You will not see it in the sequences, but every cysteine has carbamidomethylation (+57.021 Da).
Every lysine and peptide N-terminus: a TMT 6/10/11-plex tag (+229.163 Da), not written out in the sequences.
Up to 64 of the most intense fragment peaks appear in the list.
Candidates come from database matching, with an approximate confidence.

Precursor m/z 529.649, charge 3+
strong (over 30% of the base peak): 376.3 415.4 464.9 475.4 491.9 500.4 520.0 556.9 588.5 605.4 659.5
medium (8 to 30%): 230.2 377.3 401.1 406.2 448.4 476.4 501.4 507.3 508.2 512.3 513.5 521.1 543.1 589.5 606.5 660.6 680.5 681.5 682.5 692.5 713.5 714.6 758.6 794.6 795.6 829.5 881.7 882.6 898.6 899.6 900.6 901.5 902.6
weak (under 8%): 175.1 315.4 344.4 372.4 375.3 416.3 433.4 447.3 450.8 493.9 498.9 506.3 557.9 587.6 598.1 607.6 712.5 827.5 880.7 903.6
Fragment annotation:
- 376.3: y1
- 377.3: y1 M+1
- 406.2: b5-H2O^2
- 415.4: b5^2
- 448.4: y6^2
- 464.9: b6^2
- 475.4: y2
- 476.4: y2 M+1
- 491.9: y7^2
- 500.4: b7^2
- 556.9: b8^2
- 588.5: y3
- 589.5: y3 M+1
- 605.4: b3
- 659.5: y4
- 660.6: y4 M+1
- 692.5: b4
- 758.6: y5
- 829.5: b5
Assignment: YPN(deam)SHVALVK
Probability correct: 0.98
Theoretical neutral mass: 1585.9234 Da; Share of listed intensity explained: 61%; Cleavages seen: 7 of 9; Order taken from the database: Y1-N3

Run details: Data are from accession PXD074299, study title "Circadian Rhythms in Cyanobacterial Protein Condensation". Sample species: Synechococcus elongatus PCC 7942 = FACHB-805. Recorded for this sample: strain: PCC 7942; time: dusk; extract: insoluble pellet fraction. Protease: trypsin. Setup: Orbitrap Fusion Lumos, CID. Fragment tolerance: 0.5 m/z.